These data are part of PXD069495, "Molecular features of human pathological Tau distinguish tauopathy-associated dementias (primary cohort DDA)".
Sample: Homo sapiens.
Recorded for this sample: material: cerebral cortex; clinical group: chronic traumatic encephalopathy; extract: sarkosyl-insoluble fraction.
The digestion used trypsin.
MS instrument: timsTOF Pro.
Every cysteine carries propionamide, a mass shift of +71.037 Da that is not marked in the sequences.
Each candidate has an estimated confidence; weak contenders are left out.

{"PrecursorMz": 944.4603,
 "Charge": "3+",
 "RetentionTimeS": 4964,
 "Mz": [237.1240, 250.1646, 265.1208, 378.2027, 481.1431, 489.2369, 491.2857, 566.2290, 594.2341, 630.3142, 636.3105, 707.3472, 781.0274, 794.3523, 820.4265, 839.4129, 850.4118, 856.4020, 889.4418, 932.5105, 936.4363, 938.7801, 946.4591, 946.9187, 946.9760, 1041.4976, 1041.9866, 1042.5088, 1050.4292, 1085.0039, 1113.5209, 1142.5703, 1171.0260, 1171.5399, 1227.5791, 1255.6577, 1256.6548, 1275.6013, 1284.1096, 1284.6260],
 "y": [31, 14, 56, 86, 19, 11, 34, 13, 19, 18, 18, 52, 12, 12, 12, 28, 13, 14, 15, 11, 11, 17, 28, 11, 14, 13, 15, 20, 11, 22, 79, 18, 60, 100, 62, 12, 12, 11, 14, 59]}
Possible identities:
1) TYLLDGSCMVEESGTLESQLEATKR (fairly high)
Molecular formula: C118H195N31O45S2; Precursor error: +8.0 ppm; Matched intensity: 49%; Bond coverage: 8 of 24; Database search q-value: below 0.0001; Species: Homo sapiens; Measured neutral mass: 2830.359 Da; Order not shown by the fragments: T1-Y2, C8-V10, E11-E17, S18-R25
Peak assignments:
y8	932.51
y15²⁺	839.41
y18²⁺	1041.50
y19²⁺	1085.00
y20²⁺	1113.52
y21²⁺	1171.03
y22²⁺	1227.58
y23²⁺	1284.11
b2	265.12
b3	378.20
b4	491.29
y23-NH3²⁺	1275.60
a2	237.12
p-NH3³⁺	938.78